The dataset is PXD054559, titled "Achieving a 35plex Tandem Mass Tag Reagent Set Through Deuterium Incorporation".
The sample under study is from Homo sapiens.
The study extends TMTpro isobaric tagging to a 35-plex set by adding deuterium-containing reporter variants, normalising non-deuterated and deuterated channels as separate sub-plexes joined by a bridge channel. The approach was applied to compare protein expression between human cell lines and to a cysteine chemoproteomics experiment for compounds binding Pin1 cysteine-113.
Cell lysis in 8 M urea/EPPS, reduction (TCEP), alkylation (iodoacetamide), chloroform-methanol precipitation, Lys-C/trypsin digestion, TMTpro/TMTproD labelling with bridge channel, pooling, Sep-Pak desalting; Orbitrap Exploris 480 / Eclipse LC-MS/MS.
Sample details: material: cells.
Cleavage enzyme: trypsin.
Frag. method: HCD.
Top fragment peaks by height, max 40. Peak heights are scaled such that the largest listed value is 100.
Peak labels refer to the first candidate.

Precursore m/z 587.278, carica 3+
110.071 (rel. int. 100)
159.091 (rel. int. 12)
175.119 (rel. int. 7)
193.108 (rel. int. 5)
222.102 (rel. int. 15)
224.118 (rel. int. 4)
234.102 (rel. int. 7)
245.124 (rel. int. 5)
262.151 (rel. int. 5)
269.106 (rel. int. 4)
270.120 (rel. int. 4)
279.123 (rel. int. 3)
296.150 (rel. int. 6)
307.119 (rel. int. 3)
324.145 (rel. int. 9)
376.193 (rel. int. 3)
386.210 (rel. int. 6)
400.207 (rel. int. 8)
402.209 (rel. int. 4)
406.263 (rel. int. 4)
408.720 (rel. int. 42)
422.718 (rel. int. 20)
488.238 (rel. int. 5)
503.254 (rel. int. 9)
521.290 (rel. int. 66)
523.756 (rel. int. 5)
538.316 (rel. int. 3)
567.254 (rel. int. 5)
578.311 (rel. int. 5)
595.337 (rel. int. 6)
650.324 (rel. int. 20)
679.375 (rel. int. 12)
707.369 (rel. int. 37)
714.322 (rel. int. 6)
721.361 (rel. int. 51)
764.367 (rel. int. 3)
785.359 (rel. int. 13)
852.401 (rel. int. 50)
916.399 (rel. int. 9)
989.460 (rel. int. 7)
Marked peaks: 110.071 [immonium H] | 159.091 [immonium W] | 175.119 [y1] | 245.124 [y2-NH3] | 262.151 [y2] | 269.106 [int HM] | 296.150 [int WH-CO] | 324.145 [int WH] | 402.209 [y4-CH4SO] | 406.263 [b1] | 422.718 [b4^2+] | 488.238 [b5^2+] | 503.254 [y5-CH4SO] | 521.290 [b2] | 523.756 [b6^2+] | 567.254 [y5] | 650.324 [y6-CH4SO] | 679.375 [a3] | 707.369 [b3] | 714.322 [y6] | 721.361 [y7-CH4SO] | 785.359 [y7] | 852.401 [y8-CH4SO] | 916.399 [y8] | 989.460 [y9-CH4SO]
Sequence: [TMTpro]-TDWHMAFTGM[Oxidation]SR, probability 99%
PTMs: a TMTpro tag on the N-terminus and oxidation on M10
Formula: C70[13C]7H115N19[15N]2O22S2
Calculated monoisotopic mass: 1758.8143 Da
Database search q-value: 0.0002
From protein: Protein PRRC1 (PRRC1, Q96M27)
Species: Homo sapiens
Order not shown by the fragments: T8-M10